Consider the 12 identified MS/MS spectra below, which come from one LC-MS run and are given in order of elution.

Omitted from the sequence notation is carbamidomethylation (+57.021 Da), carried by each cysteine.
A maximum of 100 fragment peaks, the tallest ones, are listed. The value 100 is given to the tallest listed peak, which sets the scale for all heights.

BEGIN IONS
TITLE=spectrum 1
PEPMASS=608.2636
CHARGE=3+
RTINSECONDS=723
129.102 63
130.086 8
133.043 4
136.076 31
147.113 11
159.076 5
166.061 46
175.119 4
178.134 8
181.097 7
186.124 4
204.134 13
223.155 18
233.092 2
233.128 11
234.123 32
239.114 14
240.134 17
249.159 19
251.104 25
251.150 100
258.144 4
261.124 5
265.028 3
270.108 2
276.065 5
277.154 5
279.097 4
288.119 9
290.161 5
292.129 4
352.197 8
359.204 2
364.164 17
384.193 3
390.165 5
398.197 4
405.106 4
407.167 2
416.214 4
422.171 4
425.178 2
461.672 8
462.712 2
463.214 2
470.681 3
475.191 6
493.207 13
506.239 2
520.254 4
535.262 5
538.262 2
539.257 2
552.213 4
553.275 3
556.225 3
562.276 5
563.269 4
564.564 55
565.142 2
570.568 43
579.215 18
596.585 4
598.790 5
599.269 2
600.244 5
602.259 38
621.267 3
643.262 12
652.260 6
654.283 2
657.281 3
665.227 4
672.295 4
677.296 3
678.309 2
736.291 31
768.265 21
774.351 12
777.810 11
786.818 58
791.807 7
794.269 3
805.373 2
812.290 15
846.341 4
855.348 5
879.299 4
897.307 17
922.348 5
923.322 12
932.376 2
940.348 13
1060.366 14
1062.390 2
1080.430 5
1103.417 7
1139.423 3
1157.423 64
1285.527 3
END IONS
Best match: IHTGEKPYECDECGK
Est. probability: 85%
Competing matches: none close
Error: +1.5 ppm; Intensity explained: 65%
Fragment ions: 129.10 y1-H2O, 130.09 y1-NH3, 133.04 imm C(cam), 136.08 imm Y, 147.11 y1, 159.08 internal-TG, 186.12 y2-H2O, 204.13 y2, 223.16 a2, 233.13 internal-PY-CO, 239.11 internal-HT, 240.13 internal-EK-H2O, 251.15 b2, 258.14 internal-EK, 261.12 internal-PY, 270.11 internal-TGE-H2O, 276.07 internal-CD, 288.12 internal-TGE, 352.20 b3, 364.16 y3, 390.17 internal-PYE, 405.11 internal-ECD, 416.21 internal-TGEK, 425.18 internal-HTGE, 493.21 y4, 520.25 b5-H2O, 538.26 b5, 565.14 internal-CDEC, 570.57 y14^3+, 579.22 y9^2+, 599.27 b10-H2O^2+, 602.26 p-H2O^3+, 643.26 y10^2+, 657.28 b11-NH3^2+, 665.23 internal-PYECD, 736.29 y12^2+, 768.27 y6, 777.81 y13-H2O^2+, 786.82 y13^2+, 794.27 internal-PYECDE, 846.34 y14-H2O^2+, 855.35 y14^2+, 879.30 y7-H2O, 897.31 y7, 1060.37 y8, 1157.42 y9, 1285.53 y10

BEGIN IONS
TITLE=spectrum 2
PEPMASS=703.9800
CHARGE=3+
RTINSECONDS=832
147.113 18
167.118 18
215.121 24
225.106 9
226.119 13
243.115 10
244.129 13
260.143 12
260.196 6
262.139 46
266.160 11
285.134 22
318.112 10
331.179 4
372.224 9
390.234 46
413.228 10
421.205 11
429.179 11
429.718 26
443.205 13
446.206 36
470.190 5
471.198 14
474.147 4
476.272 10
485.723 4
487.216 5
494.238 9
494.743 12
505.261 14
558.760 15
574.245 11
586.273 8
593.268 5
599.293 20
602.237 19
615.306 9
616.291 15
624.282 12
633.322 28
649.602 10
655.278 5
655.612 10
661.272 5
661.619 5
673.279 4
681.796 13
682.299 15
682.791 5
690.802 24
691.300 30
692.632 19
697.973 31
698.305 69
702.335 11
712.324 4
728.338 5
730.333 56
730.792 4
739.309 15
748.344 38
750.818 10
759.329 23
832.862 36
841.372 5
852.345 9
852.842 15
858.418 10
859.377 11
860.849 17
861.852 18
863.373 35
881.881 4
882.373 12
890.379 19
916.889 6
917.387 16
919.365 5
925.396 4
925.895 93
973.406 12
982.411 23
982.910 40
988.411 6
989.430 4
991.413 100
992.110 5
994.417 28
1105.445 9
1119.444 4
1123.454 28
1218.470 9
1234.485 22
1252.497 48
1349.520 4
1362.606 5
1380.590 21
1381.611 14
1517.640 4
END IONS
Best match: KMADFHKEEMDDQDKDK
Est. probability: 99%
Competing matches: none close
Error: +1.8 ppm; Intensity explained: 78%
Fragment ions: 147.11 y1, 243.12 b2-NH3, 244.13 y2-H2O, 260.14 b2, 262.14 y2, 266.16 internal-HK, 285.13 internal-FH, 318.11 internal-MAD, 331.18 b3, 372.22 y3-H2O, 390.23 y3, 413.23 internal-FHK, 421.21 b7-NH3^2+, 429.18 b4-NH3, 429.72 b7^2+, 446.21 b4, 471.20 internal-ADFH, 474.15 internal-DDQD, 485.72 b8-NH3^2+, 487.22 internal-DQDK, 494.24 b8^2+, 505.26 y4, 558.76 b9^2+, 615.31 y5-H2O, 616.29 y5-NH3, 624.28 b10^2+, 633.32 y5, 673.28 b11-NH3^2+, 681.80 b11^2+, 682.30 b11^2+ 13C, 690.80 y11^2+, 691.30 y11^2+ 13C, 697.97 p-H2O^3+, 698.31 p-NH3^3+, 702.34 a6, 712.32 b6-H2O, 730.33 b6, 730.79 b12-NH3^2+, 739.31 b12^2+, 748.34 y6, 750.82 y12-NH3^2+, 759.33 y12^2+, 832.86 y13^2+, 860.85 b14^2+, 863.37 y7, 890.38 y14^2+, 916.89 y15-H2O^2+, 917.39 y15-NH3^2+, 925.90 y15^2+, 973.41 b16-H2O^2+, 982.41 b16^2+, 982.91 y16-NH3^2+, 991.41 y16^2+, 994.42 y8, 1105.45 y9-H2O, 1123.45 y9, 1234.49 y10-H2O, 1252.50 y10, 1380.59 y11, 1517.64 y12

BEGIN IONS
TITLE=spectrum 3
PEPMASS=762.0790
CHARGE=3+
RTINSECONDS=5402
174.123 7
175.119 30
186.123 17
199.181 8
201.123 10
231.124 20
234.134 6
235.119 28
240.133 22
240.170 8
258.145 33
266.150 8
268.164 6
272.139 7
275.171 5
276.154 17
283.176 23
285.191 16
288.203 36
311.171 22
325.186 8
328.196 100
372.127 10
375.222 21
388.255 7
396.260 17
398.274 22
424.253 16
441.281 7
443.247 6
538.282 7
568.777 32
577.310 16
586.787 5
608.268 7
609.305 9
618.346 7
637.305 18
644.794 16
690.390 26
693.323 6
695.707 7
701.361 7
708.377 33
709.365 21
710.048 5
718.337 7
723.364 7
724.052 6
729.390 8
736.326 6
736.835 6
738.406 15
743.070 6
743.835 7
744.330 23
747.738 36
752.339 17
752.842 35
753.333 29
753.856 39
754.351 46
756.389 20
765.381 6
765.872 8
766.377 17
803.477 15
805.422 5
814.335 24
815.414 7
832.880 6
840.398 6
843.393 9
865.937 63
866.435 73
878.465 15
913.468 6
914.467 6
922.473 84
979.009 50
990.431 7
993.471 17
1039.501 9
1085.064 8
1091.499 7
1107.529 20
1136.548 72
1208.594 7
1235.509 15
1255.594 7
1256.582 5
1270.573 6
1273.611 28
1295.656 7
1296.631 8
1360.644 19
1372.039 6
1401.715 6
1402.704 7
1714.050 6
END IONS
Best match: [Carbamyl]-VGKIITVEKHPDADSLYVEK
Est. probability: 98%
Competing matches: none close
Error: +1.8 ppm; Intensity explained: 43%
Fragment ions: 258.15 y2-H2O, 276.15 y2, 311.17 b3-NH3, 328.20 b3, 375.22 y3, 424.25 b4-NH3, 441.28 b4, 443.25 internal-ITVE, 538.28 y4, 568.78 y10^2+, 637.31 y11^2+, 695.71 y18^3+, 701.36 y12^2+, 738.41 y6, 756.39 p-NH3^3+, 765.87 y13^2+, 815.41 y14^2+, 865.94 y15^2+, 866.44 y15^2+ 13C, 913.47 y16-H2O^2+, 922.47 y16^2+, 979.01 y17^2+, 1039.50 y9, 1136.55 y10, 1255.59 y11-H2O, 1256.58 y11-NH3, 1273.61 y11, 1401.72 y12

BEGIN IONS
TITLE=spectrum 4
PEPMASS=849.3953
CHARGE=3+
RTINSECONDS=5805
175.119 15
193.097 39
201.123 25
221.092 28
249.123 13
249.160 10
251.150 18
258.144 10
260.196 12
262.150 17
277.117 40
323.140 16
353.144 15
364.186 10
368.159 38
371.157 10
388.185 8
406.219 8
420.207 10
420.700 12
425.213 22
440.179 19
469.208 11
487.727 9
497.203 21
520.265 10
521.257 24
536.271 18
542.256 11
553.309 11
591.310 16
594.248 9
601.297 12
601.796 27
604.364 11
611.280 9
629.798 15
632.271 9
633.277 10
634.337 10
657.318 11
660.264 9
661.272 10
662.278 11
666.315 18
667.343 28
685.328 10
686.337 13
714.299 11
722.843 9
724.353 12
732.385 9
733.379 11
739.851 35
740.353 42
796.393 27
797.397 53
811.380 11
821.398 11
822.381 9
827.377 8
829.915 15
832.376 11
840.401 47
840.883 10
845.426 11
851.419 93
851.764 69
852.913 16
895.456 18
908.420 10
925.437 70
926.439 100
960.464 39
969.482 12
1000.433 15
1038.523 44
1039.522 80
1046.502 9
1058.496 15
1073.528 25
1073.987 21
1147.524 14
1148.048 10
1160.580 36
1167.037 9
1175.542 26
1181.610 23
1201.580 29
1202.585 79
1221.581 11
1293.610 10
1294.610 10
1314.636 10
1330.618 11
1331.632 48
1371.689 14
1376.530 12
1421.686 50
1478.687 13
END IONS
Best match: PREDHGRGYFEYIEEN[Deamidated]KYSR
Est. probability: 90%
Competing matches: none close
Error: +0.7 ppm; Intensity explained: 30%
Fragment ions: 175.12 y1, 262.15 y2, 425.21 y3, 520.27 y8^2+, 553.31 y4, 601.80 y9^2+, 657.32 y10-H2O^2+, 666.32 y10^2+, 739.85 y11^2+, 740.35 y11^2+ 13C, 797.40 y6, 821.40 y12^2+, 840.88 y13-H2O^2+, 908.42 y7-H2O, 926.44 y7, 1039.52 y8, 1073.99 y17-NH3^2+, 1202.59 y9, 1331.63 y10, 1478.69 y11

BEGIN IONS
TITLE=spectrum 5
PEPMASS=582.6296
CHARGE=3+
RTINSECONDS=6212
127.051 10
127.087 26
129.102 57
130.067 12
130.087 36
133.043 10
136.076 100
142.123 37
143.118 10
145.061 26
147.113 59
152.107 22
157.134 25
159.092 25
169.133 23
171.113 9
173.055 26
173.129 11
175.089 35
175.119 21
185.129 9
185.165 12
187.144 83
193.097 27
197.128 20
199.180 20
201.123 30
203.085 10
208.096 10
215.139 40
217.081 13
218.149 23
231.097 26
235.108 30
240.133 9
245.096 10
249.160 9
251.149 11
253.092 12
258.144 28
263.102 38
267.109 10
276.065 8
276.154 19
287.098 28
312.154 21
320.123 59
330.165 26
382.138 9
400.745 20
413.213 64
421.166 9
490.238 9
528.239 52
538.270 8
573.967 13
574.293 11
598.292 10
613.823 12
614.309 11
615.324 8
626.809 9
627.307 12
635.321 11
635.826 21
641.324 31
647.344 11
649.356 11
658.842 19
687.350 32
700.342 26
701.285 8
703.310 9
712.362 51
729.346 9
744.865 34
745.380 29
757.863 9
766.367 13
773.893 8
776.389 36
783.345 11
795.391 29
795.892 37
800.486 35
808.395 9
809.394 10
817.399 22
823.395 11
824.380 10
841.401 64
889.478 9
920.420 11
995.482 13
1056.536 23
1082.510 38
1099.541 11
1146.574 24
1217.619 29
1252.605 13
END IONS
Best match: [Carbamyl]-LTDFGLSKEAIDHEK
Est. probability: 99%
Competing matches: none close
Error: +2.2 ppm; Intensity explained: 33%
Fragment ions: 129.10 a1, 130.07 y2-NH3^2+, 130.09 y1-NH3, 147.11 y1, 240.13 b2-H2O, 258.14 b2, 276.15 y2, 320.12 internal-DFG, 382.14 internal-DHE, 413.21 y3, 528.24 y4, 613.82 y11^2+, 641.32 y5, 687.35 y12^2+, 712.36 y6, 744.87 y13^2+, 795.39 y14^2+, 795.89 y14^2+ 13C, 823.40 y7-H2O, 824.38 y7-NH3, 841.40 y7, 1056.54 y9

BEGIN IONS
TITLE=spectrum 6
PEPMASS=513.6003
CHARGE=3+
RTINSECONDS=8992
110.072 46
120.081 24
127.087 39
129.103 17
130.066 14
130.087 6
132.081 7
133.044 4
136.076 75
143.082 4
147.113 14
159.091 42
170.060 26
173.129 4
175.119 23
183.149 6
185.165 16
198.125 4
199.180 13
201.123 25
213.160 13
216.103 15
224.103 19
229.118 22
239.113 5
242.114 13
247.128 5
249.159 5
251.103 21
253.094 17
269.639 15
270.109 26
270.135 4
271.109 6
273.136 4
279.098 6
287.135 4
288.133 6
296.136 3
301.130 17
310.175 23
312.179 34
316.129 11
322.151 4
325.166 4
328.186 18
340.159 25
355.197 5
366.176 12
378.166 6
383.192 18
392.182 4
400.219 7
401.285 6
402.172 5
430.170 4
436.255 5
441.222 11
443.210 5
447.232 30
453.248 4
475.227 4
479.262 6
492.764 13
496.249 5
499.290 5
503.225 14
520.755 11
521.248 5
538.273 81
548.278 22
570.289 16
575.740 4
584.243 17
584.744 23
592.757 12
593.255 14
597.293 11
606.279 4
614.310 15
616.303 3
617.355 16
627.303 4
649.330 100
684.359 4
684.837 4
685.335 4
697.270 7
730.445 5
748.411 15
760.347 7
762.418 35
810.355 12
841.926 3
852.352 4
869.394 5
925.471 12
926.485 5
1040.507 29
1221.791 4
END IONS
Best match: [Carbamyl]-KDLVDYITTHYK
Est. probability: 99%
Competing matches: none close
Error: +0.9 ppm; Intensity explained: 58%
Fragment ions: 110.07 imm H, 129.10 y1-H2O, 130.09 y1-NH3, 136.08 imm Y, 147.11 y1, 185.17 internal-LV-CO, 201.12 internal-DL-CO, 213.16 internal-LV, 229.12 internal-DL, 239.11 internal-TH, 251.10 internal-DY-CO, 270.11 b2-NH3, 273.14 internal-HY-CO, 279.10 internal-DY, 287.14 b2, 301.13 internal-HY, 310.18 y2, 322.15 internal-TTH-H2O, 325.17 y5^2+, 328.19 internal-DLV, 340.16 internal-TTH, 378.17 internal-VDY, 383.19 b3-NH3, 392.18 internal-DYI, 400.22 b3, 443.21 internal-DLVD, 447.23 y3, 453.25 internal-ITTH, 496.25 b8^2+, 499.29 b4, 503.23 internal-TTHY, 520.76 y8^2+, 538.27 b9-NH3^2+, 548.28 y4, 570.29 y9^2+, 597.29 b5-NH3, 614.31 b5, 649.33 y5, 684.36 y11^2+, 760.35 b6-NH3, 762.42 y6, 925.47 y7, 1040.51 y8

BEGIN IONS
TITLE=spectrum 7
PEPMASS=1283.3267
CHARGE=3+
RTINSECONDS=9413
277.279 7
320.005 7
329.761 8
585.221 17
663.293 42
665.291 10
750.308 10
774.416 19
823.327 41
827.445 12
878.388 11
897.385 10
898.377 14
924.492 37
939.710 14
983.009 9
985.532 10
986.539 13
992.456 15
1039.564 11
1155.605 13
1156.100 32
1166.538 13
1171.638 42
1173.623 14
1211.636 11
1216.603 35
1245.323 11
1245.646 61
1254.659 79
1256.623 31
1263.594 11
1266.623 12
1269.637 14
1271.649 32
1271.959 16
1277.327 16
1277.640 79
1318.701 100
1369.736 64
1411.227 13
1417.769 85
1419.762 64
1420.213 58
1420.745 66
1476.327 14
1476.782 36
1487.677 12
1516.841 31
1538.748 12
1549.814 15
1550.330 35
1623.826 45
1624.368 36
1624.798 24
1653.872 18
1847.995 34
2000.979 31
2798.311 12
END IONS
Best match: DTNGSQFFITTKPTPHLDGHHVVFGQVISGQEVVR
Est. probability: 90%
Competing matches: none close
Error: +3.7 ppm; Intensity explained: 53%
Fragment ions: 585.22 b6-H2O, 750.31 b7, 774.42 y7, 827.45 y15^2+, 897.39 b8, 924.49 y17^2+, 992.46 b9-H2O, 1155.61 y21^2+, 1156.10 y21^2+ 13C, 1166.54 b21^2+, 1171.64 y11, 1245.65 y23-H2O^2+, 1254.66 y23^2+, 1256.62 b23-H2O^2+, 1277.33 p-H2O^3+, 1277.64 p-NH3^3+, 1318.70 y12, 1411.23 y26-NH3^2+, 1417.77 y13, 1419.76 y26^2+, 1516.84 y14, 1538.75 b14, 1549.81 y28^2+, 1848.00 y17, 2000.98 b18

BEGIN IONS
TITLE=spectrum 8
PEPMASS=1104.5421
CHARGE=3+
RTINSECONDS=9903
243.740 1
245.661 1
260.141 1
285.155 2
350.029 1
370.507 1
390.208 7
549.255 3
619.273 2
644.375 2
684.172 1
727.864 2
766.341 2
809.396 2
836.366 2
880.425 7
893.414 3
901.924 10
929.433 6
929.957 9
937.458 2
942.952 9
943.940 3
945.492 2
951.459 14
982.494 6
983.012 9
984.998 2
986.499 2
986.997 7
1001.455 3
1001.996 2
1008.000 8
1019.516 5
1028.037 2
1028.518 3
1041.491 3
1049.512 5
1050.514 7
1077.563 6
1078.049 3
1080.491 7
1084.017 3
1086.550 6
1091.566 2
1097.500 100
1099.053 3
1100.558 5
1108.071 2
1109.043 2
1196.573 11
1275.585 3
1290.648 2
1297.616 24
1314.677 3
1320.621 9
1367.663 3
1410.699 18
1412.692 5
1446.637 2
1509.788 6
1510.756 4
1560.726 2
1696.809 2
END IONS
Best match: [Carbamyl]-MKETAENYLGHTAKNAVITVPAYFNDSQR
Est. probability: 90%
Competing matches: none close
Error: +0.1 ppm; Intensity explained: 63%
Fragment ions: 285.16 internal-NAV, 390.21 y3, 549.26 y9^2+, 619.27 y5, 766.34 y6, 809.40 b14^2+, 893.41 b16-NH3^2+, 901.92 b16^2+, 942.95 b17-NH3^2+, 951.46 b17^2+, 1008.00 b18^2+, 1049.51 b19-H2O^2+, 1080.49 y9-NH3, 1086.55 y20-NH3^2+, 1097.50 y9, 1099.05 b20-H2O^2+, 1108.07 b20^2+, 1196.57 y10, 1297.62 y11, 1410.70 y12, 1509.79 y13, 1560.73 b28-NH3^2+

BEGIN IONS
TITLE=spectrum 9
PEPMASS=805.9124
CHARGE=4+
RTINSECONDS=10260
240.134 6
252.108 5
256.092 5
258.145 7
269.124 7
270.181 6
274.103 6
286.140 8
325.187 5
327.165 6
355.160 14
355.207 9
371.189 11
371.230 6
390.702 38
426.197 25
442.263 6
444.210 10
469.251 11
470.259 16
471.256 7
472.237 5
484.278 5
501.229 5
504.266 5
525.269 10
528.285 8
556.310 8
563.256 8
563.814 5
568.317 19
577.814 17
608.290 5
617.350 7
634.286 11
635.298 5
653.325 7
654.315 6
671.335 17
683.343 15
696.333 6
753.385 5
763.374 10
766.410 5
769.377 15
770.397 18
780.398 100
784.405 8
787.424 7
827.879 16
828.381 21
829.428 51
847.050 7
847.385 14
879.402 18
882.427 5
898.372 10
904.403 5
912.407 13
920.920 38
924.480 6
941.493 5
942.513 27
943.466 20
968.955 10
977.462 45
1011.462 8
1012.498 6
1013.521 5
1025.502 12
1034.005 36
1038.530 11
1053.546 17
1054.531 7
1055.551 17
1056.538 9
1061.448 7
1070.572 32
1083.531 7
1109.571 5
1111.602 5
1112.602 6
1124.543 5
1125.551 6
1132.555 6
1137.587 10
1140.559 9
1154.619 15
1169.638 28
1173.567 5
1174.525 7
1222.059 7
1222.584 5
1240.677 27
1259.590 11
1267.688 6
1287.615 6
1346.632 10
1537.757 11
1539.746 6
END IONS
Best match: LGVTANDVK[Carbamyl]NVIIWGNHSSTQYPDVNHAK
Est. probability: 99%
Competing matches: none close
Error: +4.5 ppm; Intensity explained: 56%
Fragment ions: 240.13 internal-GVT-H2O, 252.11 internal-NH, 258.15 internal-GVT, 270.18 b3, 355.21 y3, 371.23 b4, 390.70 y7^2+, 426.20 internal-PDVN, 442.26 b5, 469.25 y4, 471.26 b9^2+, 472.24 y8^2+, 528.29 b10^2+, 556.31 b6, 563.26 internal-PDVNH, 568.32 y5, 577.81 b11^2+, 653.33 b7-H2O, 654.32 b7-NH3, 671.34 b7, 683.34 y6, 753.39 b8-NH3, 763.37 y7-NH3, 770.40 b8, 780.40 y7, 827.88 y15^2+, 828.38 y15^2+ 13C, 912.41 y16-NH3^2+, 920.92 y16^2+, 924.48 b9-NH3, 941.49 b9, 943.47 y8, 968.96 y17-NH3^2+, 977.46 y17^2+, 1025.50 b28^3+, 1034.01 y18^2+, 1038.53 b10-NH3, 1055.55 b10, 1083.53 y19^2+, 1137.59 b11-NH3, 1140.56 y20^2+, 1154.62 b11, 1259.59 y11, 1267.69 b12, 1346.63 y12, 1537.76 b28^2+

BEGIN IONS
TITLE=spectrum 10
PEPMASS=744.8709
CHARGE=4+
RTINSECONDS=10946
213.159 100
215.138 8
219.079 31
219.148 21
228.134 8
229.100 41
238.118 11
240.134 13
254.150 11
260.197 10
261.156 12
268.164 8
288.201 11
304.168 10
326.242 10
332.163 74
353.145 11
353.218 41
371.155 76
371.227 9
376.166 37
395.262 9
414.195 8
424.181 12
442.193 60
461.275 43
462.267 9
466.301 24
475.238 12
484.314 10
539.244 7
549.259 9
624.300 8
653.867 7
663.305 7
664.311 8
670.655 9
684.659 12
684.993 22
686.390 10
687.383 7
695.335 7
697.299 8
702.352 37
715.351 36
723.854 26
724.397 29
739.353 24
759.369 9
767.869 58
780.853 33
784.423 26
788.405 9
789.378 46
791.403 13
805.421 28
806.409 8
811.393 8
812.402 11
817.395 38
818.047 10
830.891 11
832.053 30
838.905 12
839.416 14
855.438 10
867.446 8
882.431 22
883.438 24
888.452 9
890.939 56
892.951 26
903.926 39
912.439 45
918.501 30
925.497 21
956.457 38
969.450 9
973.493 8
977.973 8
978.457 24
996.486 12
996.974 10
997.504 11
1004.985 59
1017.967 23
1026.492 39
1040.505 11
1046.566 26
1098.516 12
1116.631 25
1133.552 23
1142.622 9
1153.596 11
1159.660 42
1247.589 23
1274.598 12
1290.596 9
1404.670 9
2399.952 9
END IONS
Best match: [Carbamyl]-VIISAPSADAPMFVMGVNHEKYDNSLK
Est. probability: 95%
Competing matches: none close
Error: +0.8 ppm; Intensity explained: 32%
Fragment ions: 260.20 y2, 371.16 internal-PSAD, 376.17 internal-PMF, 442.19 internal-PSADA, 461.28 y4, 475.24 internal-PMFV, 539.24 internal-PSADAP, 624.30 y10^2+, 702.35 y12^2+, 739.35 y6, 759.37 y13-NH3^2+, 767.87 y13^2+, 817.40 y14^2+, 839.42 b23^3+, 867.45 y7, 882.43 y15-NH3^2+, 890.94 y15^2+, 956.46 y16^2+, 996.49 y8, 1004.99 y17^2+, 1040.51 y18^2+, 1133.55 y9, 1247.59 y10

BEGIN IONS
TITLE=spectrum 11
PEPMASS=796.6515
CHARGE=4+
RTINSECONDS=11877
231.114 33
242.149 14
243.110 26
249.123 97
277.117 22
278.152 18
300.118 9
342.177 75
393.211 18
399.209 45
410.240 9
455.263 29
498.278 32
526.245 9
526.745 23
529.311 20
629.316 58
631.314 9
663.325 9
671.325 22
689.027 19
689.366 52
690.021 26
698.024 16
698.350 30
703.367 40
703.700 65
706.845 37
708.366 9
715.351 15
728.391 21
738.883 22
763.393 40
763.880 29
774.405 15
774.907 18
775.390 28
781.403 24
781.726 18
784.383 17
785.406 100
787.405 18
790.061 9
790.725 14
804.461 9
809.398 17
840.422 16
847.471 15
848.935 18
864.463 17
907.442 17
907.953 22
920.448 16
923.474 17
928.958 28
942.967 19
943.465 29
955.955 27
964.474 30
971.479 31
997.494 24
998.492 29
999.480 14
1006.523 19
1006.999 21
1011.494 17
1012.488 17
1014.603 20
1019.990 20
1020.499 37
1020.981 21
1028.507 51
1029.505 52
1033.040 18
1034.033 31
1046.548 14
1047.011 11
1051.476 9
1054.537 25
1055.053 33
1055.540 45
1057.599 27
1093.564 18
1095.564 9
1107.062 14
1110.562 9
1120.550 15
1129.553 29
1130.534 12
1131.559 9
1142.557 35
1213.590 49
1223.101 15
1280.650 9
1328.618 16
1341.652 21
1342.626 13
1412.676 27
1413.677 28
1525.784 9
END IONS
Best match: VNQIGSVTESLQACK[Carbamyl]LAQANGWGVMVSHR
Est. probability: 85%
Competing matches: [Carbamyl]-VNQIGSVTESLQACKLAQANGWGVMVSHR [15%]
Error: +1.7 ppm; Intensity explained: 44%
Fragment ions for the first candidate: 243.11 internal-ANG, 342.18 b3, 393.21 y7^2+, 399.21 y3, 455.26 b4, 498.28 y4, 629.32 y5, 671.33 y12^2+, 706.85 y13^2+, 728.39 y6, 763.39 y14^2+, 785.41 y7, 840.42 y15-NH3^2+, 848.94 y15^2+, 920.45 y16-NH3^2+, 928.96 y16^2+, 955.96 y17-NH3^2+, 964.47 y17^2+, 971.48 y8, 997.49 b10-H2O, 998.49 b10-NH3, 1011.49 y9-NH3, 1019.99 y18-NH3^2+, 1020.50 y18-NH3^2+ 13C, 1028.51 y9, 1029.51 y9 13C, 1107.06 b21^2+, 1110.56 b11-H2O, 1142.56 y10, 1213.59 y11, 1341.65 y12, 1412.68 y13, 1413.68 y13 13C, 1525.78 y14

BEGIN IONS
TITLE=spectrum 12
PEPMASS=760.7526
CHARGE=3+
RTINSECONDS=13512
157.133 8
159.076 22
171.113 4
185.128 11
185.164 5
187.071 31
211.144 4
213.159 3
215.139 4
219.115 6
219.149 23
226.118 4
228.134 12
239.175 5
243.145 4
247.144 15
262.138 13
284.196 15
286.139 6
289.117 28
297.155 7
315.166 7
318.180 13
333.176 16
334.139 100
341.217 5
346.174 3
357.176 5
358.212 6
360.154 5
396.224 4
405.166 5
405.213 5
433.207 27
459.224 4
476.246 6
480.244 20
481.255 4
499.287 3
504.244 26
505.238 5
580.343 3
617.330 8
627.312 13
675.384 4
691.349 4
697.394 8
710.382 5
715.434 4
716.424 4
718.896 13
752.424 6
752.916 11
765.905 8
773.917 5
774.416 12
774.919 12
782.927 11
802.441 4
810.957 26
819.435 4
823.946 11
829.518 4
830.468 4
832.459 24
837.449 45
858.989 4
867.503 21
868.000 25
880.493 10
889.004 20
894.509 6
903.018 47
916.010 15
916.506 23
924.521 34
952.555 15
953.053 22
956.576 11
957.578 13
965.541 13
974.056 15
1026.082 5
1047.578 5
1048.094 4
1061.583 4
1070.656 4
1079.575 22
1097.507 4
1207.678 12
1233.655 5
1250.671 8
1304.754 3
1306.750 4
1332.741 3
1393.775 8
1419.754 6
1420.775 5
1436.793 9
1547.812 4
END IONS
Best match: DAFVAIVQSVK[Carbamyl]NKPLFFADK
Est. probability: 99%
Competing matches: none close
Error: +2.0 ppm; Intensity explained: 66%
Fragment ions: 157.13 internal-AI-CO, 159.08 a2, 171.11 internal-VA, 185.13 internal-AI, 185.16 internal-IV-CO, 187.07 b2, 211.14 internal-PL, 213.16 internal-IV, 219.12 internal-AF, 219.15 internal-FV-CO, 228.13 internal-VQ, 243.15 internal-NK, 247.14 internal-FV, 262.14 y2, 284.20 internal-VAI, 315.17 y3-H2O, 318.18 internal-AFV, 333.18 y3, 334.14 b3, 341.22 internal-IVQ, 358.21 internal-PLF, 405.21 a4, 433.21 b4, 476.25 a5, 480.24 y4, 504.24 b5, 617.33 b6, 627.31 y5, 675.38 y11^2+, 710.38 y12-NH3^2+, 718.90 y12^2+, 773.92 y13-H2O^2+, 774.42 y13-NH3^2+, 774.92 y13-NH3^2+ 13C, 782.93 y13^2+, 819.44 y7-H2O, 823.95 y14-NH3^2+, 832.46 y14^2+, 837.45 y7, 880.49 y15-NH3^2+, 889.00 y15^2+, 916.01 y16-NH3^2+, 916.51 y16-NH3^2+ 13C, 924.52 y16^2+, 965.54 y8, 974.06 y17^2+, 1047.58 y18^2+, 1061.58 y9-H2O, 1079.58 y9, 1233.66 y10-NH3, 1332.74 y11-NH3, 1419.75 y12-NH3, 1436.79 y12, 1547.81 y13-NH3

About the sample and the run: Biological source: Homo sapiens. Sample details: strain: LoVo. The protein sample was treated with trypsin for digestion. Tandem mass spectra were obtained by HCD.